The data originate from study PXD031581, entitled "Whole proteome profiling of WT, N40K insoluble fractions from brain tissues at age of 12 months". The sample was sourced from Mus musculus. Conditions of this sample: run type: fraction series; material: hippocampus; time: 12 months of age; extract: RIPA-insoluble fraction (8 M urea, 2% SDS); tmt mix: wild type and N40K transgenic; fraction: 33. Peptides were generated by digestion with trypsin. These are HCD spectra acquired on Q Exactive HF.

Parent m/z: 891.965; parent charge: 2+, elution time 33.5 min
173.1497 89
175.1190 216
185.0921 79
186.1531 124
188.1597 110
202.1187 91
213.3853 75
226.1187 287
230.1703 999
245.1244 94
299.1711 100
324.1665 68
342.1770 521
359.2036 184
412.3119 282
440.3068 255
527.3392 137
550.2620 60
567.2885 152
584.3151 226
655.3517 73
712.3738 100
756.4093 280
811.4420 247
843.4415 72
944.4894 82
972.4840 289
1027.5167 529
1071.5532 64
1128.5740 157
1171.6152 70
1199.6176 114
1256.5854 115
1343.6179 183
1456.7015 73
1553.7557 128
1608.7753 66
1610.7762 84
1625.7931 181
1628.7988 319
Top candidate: [TMT6plex]-PLSGGDSEVGAPQPSR (high, 99%)
Mods: a TMT 6/10/11-plex tag on the N-terminus
Formula: C72[13C]4H124N21[15N]O27
Theoretical neutral mass: 1781.9111 Da
Matched intensity: 80%
Cleavages seen: 11 of 15
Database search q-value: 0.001
Order taken from the database: G4-D6, P12-Q13, P14-S15
Peak labels: 175.12 [y1] | 185.09 [int. PS] | 226.12 [int. PQ] | 230.17 [intact tag] | 245.12 [y2-NH3] | 342.18 [y3-NH3] | 359.20 [y3] | 412.31 [a2] | 440.31 [b2] | 527.34 [b3] | 567.29 [y5-NH3] | 584.32 [y5] | 655.35 [y6] | 712.37 [y7] | 756.41 [b6] | 811.44 [y8] | 843.44 [b7] | 944.49 [a8] | 972.48 [b8] | 1027.52 [y10] | 1071.55 [b9] | 1128.57 [b10] | 1171.62 [a11] | 1199.62 [b11] | 1256.59 [y13] | 1343.62 [y14] | 1456.70 [y15]